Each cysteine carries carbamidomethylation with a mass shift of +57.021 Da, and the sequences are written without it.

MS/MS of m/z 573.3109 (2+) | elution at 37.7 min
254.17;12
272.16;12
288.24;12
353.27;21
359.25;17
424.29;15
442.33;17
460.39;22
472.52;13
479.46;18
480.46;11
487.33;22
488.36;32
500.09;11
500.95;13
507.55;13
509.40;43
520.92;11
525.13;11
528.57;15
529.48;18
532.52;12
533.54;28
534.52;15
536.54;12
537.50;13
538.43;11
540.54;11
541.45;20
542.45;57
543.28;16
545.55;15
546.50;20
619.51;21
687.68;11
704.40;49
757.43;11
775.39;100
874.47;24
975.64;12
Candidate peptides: {"GITVAEDTALR": "99%"}
PTMs: none; Formula: C48H84N14O18; Error: -1.4 ppm; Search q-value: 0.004; Precursor neutral mass: 1144.607 Da
Matched peaks:
288.24  y2+
359.25  y3+
460.39  y4+
704.40  y6+
775.39  y7+
874.47  y8+
975.64  y9+
488.36  y9++
272.16  b3+
442.33  b5+
757.43  y7-H2O+
254.17  b3-H2O+
353.27  b4-H2O+
424.29  b5-H2O+

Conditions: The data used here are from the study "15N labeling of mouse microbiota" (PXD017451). Experimental condition: organism: Mus musculus gut microbiota; material: stool; treatment: 15N-labelled diet; mixture: labelled sample plus unlabelled day 0 reference. The proteins underwent trypsin digestion. The instrument in this experiment was LTQ Orbitrap Elite; ions were fragmented by CID. MS2 resolution: low (0.5 m/z tolerance).